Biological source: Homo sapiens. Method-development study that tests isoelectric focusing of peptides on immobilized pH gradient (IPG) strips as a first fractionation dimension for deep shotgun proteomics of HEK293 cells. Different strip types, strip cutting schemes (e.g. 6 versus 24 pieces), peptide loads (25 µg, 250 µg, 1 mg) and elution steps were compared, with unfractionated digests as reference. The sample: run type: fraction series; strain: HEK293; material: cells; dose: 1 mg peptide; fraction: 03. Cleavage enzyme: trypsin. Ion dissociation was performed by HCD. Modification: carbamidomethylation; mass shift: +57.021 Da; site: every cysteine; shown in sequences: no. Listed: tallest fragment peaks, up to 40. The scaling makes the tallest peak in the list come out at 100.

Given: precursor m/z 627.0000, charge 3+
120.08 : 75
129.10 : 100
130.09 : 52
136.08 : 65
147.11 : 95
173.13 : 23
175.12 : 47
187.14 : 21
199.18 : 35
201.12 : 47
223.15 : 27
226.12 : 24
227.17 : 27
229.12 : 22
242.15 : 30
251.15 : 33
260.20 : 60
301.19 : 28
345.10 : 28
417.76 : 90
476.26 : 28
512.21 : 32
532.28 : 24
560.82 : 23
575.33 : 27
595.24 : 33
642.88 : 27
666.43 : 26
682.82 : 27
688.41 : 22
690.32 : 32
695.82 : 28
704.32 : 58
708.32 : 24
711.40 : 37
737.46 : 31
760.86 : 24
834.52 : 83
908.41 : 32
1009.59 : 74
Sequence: (+43.01)-DGELHIAEHPAGHLVLK (90%)
Mods: carbamylation on the N-terminus | Chemical formula: C83H131N25O25 | Precursor mass error: +1.8 ppm | Intensity explained: 60% | Measured neutral mass: 1877.978 Da | Order taken from the database: D1-E3, A7-E8, G12-H13
Assigned peaks:
  147.11 y1 +K
  260.20 y2 +L
  666.43 y6
  737.46 y7 +A
  834.52 y8 +P
  417.76 y8^2
  642.88 y12^2
  711.40 y13^2 +H
  345.10 b3 +(+43.01)-DGE
  595.24 b5 +LH
  708.32 b6 +I
  908.41 b8 +AE
  704.32 b13^2
  760.86 b14^2 +L
  129.10 y1-H2O
  130.09 y1-NH3
  690.32 b6-H2O
  223.15 int LH-CO
  226.12 int PAG
  251.15 int LH
  476.26 int PAGHL
  575.33 int PAGHLV